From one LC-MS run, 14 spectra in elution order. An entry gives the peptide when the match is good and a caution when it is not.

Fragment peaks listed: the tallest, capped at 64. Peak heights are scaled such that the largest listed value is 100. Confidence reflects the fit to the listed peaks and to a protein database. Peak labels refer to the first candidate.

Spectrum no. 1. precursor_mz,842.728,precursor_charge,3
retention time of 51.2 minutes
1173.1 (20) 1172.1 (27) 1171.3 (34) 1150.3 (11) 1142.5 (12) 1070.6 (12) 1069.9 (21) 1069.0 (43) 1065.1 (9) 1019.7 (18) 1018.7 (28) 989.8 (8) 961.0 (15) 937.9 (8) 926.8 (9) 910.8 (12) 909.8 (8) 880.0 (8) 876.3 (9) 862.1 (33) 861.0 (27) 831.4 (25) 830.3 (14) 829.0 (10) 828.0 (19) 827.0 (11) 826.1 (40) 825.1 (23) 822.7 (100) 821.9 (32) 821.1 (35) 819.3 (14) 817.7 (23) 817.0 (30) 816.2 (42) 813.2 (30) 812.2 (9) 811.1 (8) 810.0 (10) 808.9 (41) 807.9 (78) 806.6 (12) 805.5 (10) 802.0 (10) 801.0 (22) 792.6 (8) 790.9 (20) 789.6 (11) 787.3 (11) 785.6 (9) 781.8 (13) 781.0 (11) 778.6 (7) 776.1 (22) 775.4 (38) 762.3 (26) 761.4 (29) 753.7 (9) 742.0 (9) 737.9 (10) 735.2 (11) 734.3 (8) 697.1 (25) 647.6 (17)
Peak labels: y10(2+) 697.1, b8 805.5, b15(2+) 807.9, y13(2+) 861.0, y15(2+) 961.0, y16(2+) 1018.7, y17(2+) 1069.0, y18(2+) 1142.5, y19(2+) 1171.3
Best match: ALGFTDTVTVQVRPQC[+57.0215]EC[+57.0215]QC[+57.0215]R with an M+1 precursor
Conf.: very likely

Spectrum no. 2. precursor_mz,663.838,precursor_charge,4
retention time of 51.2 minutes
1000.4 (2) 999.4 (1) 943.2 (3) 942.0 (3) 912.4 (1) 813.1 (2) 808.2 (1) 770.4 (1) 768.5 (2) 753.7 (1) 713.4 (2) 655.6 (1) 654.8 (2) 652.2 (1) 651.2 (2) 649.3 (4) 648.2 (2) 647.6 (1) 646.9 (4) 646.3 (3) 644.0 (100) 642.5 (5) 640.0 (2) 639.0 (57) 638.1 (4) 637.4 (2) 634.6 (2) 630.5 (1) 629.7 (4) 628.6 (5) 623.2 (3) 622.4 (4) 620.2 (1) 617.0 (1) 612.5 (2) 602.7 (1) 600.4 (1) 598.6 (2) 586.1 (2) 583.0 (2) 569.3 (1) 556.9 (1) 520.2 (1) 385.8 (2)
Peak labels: y7-H2O 637.4, y19(2+) 942.0
Best match: [+57.0215]-YKGQHVPGSPFQFTVGPLGEGGAHK
Conf.: long shot
Alternatives: YKGQH[+57.0215]VPGSPFQFTVGPLGEGGAHK (long shot)
The site of the modification is ambiguous.

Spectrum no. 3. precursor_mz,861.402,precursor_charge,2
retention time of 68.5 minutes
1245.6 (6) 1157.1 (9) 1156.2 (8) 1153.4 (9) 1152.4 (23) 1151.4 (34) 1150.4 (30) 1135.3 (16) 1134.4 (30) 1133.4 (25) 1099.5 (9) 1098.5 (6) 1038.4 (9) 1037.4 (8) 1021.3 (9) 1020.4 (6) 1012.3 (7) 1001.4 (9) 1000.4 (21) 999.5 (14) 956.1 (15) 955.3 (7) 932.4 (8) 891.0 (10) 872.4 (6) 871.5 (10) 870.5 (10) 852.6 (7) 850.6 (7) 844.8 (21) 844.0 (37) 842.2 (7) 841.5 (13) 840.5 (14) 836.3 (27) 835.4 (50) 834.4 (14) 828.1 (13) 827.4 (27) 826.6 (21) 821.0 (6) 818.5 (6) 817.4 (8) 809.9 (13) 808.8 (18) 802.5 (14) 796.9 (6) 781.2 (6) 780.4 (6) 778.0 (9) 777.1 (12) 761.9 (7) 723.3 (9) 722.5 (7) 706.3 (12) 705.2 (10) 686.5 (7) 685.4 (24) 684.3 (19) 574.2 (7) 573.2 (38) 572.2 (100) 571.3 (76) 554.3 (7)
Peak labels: y5-NH3 554.3, y5 571.3, y6 684.3, b6-H2O 705.2, b6-NH3 706.3, b6 723.3, y7 870.5, y8 999.5, b8-H2O 1020.4, b8-NH3 1021.3, b8 1038.4, y9 1098.5, b9-H2O 1133.4, b9-NH3 1134.4, b9-NH3 isotope 1135.3, b9 1151.4, b9 isotope 1152.4, y10 1245.6
Best match: NSN[+0.9840]C[+57.0215]FVEWIPNNVK
Conf.: toss-up
Alternatives: N[+0.9840]SNC[+57.0215]FVEWIPNNVK (long shot)
The site of the modification is ambiguous.

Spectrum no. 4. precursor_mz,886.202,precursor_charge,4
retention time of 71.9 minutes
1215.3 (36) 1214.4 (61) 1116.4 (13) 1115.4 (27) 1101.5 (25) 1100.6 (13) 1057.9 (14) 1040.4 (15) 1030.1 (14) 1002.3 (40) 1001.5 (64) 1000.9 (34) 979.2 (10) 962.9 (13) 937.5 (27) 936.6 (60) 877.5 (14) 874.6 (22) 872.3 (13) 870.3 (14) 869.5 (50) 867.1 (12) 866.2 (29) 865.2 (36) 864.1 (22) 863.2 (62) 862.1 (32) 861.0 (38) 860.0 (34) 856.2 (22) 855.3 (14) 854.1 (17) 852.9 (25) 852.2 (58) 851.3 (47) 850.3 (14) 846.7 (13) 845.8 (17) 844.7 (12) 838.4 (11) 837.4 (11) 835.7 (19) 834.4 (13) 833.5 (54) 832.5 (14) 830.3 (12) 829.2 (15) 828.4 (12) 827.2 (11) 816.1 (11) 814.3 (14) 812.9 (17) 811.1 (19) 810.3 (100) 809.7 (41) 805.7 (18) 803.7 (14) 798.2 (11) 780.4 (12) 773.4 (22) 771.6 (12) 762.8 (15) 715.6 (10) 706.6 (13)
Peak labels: y23(3+) 833.5, y16(2+) 863.2, y17(2+) 936.6, y18(2+) 1001.5, y19(2+) 1057.9, b9 or b19(2+) 1115.4, y22(2+) 1214.4
Best match: [+57.0215]-ENLLKDNC[+57.0215]APESIEFPVSEAQILEARPLSSK
Conf.: long shot
Alternatives: ENLLKD[+57.0215]NC[+57.0215]APESIEFPVSEAQILEARPLSSK (long shot); E[+57.0215]NLLKDNC[+57.0215]APESIEFPVSEAQILEARPLSSK (long shot)
The site of the modification is ambiguous.

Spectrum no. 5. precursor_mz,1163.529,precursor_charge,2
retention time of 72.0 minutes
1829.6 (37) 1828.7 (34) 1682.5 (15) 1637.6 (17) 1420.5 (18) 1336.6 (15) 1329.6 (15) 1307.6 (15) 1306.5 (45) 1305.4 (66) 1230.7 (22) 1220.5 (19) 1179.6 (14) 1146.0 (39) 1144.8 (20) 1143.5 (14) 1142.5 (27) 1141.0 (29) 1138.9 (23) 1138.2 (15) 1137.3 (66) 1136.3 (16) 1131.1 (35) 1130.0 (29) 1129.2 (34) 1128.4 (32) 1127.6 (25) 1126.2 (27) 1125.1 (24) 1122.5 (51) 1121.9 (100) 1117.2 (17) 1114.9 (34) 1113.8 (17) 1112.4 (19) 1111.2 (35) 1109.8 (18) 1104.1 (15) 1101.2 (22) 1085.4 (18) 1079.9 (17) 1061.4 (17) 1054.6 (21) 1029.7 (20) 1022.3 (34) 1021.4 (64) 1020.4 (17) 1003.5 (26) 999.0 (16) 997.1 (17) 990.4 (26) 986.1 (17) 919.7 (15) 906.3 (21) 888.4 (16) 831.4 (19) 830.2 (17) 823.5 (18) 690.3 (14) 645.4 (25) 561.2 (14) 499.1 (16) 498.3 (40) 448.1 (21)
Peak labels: b3 448.1, y4 498.3, y4 isotope 499.1, b4 561.2, y5 645.4, b5 690.3, b7-H2O 888.4, b7 906.3, y8 990.4, b8-H2O 1003.5, b8 1021.4, b8 isotope 1022.3, y9 1061.4, y18(2+) 1085.4, b11 1336.6, y12 1420.5, b15 1828.7, b15 isotope 1829.6
Best match: [+57.0215]-VQYLEDTDPFAC[+57.0215]ANFPEPR
Conf.: likely

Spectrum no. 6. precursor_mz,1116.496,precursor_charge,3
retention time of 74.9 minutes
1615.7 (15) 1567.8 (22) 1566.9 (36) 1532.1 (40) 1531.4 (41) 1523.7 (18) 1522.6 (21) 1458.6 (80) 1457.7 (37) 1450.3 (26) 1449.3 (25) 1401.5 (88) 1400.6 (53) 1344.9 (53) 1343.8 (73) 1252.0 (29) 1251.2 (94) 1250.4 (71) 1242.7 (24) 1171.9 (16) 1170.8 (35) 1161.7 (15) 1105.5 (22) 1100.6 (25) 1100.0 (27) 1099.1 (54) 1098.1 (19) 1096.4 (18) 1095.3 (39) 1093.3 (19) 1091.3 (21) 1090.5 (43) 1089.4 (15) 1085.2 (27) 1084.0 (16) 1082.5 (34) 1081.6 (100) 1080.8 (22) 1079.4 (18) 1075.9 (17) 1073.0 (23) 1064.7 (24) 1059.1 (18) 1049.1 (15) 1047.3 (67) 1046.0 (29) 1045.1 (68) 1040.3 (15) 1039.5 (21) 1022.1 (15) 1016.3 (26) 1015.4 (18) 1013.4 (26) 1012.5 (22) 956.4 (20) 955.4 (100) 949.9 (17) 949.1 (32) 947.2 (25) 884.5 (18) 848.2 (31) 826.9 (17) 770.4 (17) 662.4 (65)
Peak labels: y11(2+) or b6 662.4, y13(2+) 770.4, y14(2+) 826.9, b7 or b14(2+) 848.2, y15(2+) 884.5, y16(2+) 949.1, y17(2+) 1013.4, y18(2+) 1049.1, y20(2+) 1170.8, y21(2+) 1250.4, y22(2+) 1343.8, y23(2+) 1400.6, y24(2+) 1457.7, y25(2+) 1531.4, y26(2+) 1566.9
Best match: [+57.0215]-ASAFNNWC[+57.0215]ENAEEDLSEPVHC[+57.0215]VSLNEIR
Conf.: long shot

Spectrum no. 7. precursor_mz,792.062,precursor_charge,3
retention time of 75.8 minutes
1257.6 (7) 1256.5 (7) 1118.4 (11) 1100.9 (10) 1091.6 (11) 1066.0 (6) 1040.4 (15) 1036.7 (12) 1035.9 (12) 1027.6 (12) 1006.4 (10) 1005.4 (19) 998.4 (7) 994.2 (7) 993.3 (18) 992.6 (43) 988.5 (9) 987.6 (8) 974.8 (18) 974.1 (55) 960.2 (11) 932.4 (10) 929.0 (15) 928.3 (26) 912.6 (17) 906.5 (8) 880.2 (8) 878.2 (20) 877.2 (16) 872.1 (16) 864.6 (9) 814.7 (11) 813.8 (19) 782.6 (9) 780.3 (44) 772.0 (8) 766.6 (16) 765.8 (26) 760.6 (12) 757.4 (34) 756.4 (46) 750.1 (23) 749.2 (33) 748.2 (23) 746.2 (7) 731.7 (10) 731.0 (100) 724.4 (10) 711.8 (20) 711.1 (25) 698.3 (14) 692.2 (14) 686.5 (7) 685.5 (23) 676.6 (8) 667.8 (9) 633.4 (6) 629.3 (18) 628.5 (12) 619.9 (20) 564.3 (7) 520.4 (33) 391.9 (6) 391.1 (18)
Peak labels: y3 391.1, y4 520.4, b9(2+) 564.3, b10-H2O(2+) 619.9, b10(2+) 629.3, y5 633.4, y11(2+) 667.8, b11(2+) 685.5, b5 698.3, y12(2+) 724.4, y6 748.2, b12(2+) 749.2, b13(2+) 813.8, y7 877.2, b15(2+) 928.3, y16(2+) 960.2, y8-H2O 987.6, b16(2+) 992.6, y8 1005.4, y8 isotope 1006.4, b17(2+) 1035.9, b8 1040.4, b18-H2O(2+) 1091.6, b18(2+) 1100.9, y9 1118.4, b10 1256.5, b10 isotope 1257.6
Best match: [+57.0215]-IRELETQISELQEDLESER
Conf.: likely
Alternatives: IRE[+57.0215]LETQISELQEDLESER (long shot)
The site of the modification is ambiguous.

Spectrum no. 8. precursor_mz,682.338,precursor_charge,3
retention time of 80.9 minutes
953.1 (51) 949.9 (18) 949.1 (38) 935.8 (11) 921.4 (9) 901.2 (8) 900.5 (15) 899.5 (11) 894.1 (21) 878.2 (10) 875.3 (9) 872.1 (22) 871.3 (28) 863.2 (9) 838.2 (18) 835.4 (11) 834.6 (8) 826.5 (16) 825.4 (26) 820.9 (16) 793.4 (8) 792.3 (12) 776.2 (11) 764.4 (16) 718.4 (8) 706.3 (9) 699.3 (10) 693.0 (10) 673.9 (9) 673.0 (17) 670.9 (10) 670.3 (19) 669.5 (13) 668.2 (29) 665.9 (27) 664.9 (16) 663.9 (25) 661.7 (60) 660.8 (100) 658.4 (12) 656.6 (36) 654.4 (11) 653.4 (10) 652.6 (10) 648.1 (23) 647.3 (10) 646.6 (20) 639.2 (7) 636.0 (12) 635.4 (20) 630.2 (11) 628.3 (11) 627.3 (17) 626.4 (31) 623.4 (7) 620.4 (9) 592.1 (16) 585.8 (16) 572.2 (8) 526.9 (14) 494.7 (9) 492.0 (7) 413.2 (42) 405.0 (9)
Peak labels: y4 405.0, b6 572.2, b12(2+) 585.8, b13-H2O(2+) 626.4, b13(2+) 635.4, y6 647.3, b15(2+) 764.4, y7 776.2, b16(2+) 820.9, y8 875.3, b17(2+) 878.2
Best match: [+57.0215]-VAGTGEGGLEELVEELNSGK
Conf.: long shot
Alternatives: VAGTGEGGLEE[+57.0215]LVEELNSGK (long shot)
The site of the modification is ambiguous.

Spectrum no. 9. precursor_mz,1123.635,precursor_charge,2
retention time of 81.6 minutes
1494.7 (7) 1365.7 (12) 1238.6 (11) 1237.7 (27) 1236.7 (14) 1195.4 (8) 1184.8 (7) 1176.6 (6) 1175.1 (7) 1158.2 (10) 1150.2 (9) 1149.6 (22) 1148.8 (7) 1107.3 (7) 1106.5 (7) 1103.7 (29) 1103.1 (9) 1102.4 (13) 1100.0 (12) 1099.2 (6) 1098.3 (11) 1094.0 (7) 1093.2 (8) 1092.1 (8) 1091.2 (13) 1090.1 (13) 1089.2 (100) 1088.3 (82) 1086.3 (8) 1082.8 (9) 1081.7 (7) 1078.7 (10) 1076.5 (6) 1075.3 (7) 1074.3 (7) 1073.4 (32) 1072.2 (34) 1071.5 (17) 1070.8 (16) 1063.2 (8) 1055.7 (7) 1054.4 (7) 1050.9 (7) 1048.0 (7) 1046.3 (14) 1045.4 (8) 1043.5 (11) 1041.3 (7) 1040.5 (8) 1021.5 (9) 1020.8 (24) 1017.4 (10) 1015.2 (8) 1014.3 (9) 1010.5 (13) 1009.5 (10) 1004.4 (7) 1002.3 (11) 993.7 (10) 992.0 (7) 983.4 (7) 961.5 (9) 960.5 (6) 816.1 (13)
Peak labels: b8 1009.5, y10 1040.5, a9 1078.7, b9 1106.5, y12 1236.7
Best match: YYLSLLQQPVQQSLLLGGPK with an M+1 precursor
Conf.: long shot
Alternatives: ALPATRAAAHDRLLLLLC[+57.0215]DR (long shot)
More than one peptide fits the precursor and some of the fragments.

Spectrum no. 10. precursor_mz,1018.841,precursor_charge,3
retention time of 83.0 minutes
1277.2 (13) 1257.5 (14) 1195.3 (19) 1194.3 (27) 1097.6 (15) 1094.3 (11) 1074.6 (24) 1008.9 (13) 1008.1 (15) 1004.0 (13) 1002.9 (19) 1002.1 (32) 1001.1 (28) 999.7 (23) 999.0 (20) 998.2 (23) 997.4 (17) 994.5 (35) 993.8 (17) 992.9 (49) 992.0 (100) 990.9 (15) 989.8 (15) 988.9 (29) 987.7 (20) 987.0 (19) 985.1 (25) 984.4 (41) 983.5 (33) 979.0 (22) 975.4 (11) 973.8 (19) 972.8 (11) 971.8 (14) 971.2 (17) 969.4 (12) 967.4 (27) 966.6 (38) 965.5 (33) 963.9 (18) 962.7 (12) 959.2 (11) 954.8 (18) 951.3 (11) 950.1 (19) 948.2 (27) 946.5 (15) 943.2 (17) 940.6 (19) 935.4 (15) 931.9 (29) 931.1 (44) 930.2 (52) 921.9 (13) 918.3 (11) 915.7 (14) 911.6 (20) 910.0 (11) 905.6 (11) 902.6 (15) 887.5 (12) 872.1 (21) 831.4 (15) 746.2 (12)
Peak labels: nothing assigned
Best match: no peptide assigned

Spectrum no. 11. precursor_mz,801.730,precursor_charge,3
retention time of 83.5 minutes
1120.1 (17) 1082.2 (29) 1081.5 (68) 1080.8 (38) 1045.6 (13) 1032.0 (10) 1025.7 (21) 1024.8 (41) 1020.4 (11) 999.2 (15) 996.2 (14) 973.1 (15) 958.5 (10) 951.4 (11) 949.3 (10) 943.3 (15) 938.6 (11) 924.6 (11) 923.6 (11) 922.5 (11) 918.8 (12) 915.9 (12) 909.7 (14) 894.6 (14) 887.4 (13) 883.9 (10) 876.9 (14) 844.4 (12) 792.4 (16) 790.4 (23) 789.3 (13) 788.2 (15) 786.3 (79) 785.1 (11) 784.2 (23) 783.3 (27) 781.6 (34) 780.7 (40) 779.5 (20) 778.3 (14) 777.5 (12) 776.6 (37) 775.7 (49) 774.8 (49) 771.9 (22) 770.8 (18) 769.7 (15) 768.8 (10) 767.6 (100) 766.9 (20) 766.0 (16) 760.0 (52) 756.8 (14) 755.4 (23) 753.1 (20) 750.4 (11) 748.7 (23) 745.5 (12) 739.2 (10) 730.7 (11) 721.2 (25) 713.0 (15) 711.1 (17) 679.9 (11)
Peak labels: b14(2+) 730.7, y16(2+) 938.6, y17(2+) 996.2, y18(2+) 1024.8, y19(2+) 1081.5
Best match: IEIGDGAELTAEFLYDEVH[+57.0215]PK
Conf.: long shot
Alternatives: IEIGDGAELTAE[+57.0215]FLYDEVHPK (long shot); IEIGDGAE[+57.0215]LTAEFLYDEVHPK (long shot)
The site of the modification is ambiguous.

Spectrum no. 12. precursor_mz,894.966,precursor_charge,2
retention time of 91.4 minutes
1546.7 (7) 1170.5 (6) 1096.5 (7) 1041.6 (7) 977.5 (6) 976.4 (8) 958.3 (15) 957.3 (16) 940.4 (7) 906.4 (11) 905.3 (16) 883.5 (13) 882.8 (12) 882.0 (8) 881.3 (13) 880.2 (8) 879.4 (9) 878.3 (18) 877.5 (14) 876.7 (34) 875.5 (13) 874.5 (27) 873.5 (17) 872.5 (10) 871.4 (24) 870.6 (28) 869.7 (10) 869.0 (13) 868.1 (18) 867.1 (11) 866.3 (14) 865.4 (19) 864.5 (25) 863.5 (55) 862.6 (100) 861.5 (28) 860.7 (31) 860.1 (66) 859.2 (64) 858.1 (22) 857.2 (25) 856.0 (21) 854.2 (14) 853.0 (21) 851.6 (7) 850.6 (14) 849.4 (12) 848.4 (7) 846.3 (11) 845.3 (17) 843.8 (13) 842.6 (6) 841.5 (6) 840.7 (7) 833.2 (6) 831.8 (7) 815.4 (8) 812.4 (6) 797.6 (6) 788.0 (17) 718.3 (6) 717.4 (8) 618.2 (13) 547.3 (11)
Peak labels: y4 547.3, y5 618.2, y6 717.4, y7 848.4, b8 883.5, y8 905.3, y8 isotope 906.4, b9 940.4, b11 1170.5
Best match: EAQAEQLLGMVAC[+57.0215]LVR with an M+1 precursor
Conf.: toss-up

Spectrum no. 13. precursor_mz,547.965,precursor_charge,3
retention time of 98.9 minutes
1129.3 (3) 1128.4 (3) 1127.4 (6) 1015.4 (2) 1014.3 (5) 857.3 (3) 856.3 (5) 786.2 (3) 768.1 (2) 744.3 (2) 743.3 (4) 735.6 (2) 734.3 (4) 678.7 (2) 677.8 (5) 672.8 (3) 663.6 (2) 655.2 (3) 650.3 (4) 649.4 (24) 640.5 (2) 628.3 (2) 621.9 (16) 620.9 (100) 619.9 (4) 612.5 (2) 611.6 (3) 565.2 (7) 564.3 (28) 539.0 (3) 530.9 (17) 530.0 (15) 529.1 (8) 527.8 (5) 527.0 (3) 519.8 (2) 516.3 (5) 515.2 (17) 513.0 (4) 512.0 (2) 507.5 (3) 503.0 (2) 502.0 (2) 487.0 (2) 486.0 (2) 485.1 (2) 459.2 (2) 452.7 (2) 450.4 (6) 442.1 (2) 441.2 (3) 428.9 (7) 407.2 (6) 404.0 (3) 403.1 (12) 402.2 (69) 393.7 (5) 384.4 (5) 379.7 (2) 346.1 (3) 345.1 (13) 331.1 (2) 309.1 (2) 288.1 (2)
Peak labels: nothing assigned
Best match: no peptide assigned

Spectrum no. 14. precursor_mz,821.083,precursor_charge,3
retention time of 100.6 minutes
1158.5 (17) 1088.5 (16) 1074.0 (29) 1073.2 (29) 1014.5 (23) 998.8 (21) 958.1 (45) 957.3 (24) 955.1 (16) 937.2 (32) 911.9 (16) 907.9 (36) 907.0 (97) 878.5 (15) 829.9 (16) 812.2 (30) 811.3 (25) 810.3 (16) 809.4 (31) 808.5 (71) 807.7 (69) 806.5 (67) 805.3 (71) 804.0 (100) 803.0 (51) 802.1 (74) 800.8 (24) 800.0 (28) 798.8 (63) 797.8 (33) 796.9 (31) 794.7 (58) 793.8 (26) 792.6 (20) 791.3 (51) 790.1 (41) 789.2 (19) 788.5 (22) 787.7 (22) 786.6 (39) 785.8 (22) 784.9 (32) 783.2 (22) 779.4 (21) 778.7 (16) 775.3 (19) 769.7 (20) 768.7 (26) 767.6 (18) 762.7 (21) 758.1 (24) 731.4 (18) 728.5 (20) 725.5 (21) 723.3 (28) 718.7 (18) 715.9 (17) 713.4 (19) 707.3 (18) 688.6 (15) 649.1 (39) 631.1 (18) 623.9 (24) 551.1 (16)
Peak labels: y11(2+) 623.9, b6-H2O 631.1, b6 649.1, b14(2+) 713.4, y6 723.3, b15(2+) 762.7, y14(2+) 794.7, b16(2+) 812.2, y17(2+) 907.0, y8 937.2
Best match: GDDFLTPAGLVEPLVVDFGN[+0.9840]AWK
Conf.: toss-up

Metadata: Digestion protease: trypsin. For these spectra the fragmentation method was CID. Fragment tolerance: 0.5 m/z.